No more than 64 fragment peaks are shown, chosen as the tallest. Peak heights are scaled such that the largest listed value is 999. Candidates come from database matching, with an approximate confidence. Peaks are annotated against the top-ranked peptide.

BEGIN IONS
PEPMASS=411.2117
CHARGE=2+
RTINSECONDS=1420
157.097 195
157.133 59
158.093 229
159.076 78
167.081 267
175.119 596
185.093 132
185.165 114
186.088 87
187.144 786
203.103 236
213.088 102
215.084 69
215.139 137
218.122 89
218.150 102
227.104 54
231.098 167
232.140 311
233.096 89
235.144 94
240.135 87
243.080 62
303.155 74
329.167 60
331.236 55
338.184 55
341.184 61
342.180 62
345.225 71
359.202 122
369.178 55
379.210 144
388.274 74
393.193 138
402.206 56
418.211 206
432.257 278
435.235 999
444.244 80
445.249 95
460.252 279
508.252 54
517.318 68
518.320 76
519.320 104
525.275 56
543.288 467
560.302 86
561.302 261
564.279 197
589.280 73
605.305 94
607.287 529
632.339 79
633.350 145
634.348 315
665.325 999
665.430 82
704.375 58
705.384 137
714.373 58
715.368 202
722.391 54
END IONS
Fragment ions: 175.119 = y1 | 338.184 = y2 | 435.235 = y3 | 564.279 = y4 | 665.325 = y5 | 157.097 = b2 | 158.093 = y1-NH3 | 418.211 = y3-NH3 | 240.135 = b3-H2O | 369.178 = b4-H2O | 402.206 = parent-H2O²⁺
ID: GVTEPYR (confidence 99%)
Calculated monoisotopic mass: 820.4079 Da
Explained intensity: 33%
Bond coverage: 5 of 6
Source protein: tRNA uridine 5-carboxymethylaminomethyl modification enzyme MnmG (mnmG, O66962)
Location: 428-434
Taxon: Aquifex aeolicus

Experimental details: The sample originates from Aquifex aeolicus. Sample details: strain: VF5; material: cells; medium: SME mineral medium with thiosulfate under H2/CO2; time: late exponential phase; extract: total protein extract (5% SDS), S-Trap digestion. The enzyme used for digestion was trypsin. Tandem mass spectra were obtained on Q Exactive by means of HCD fragmentation.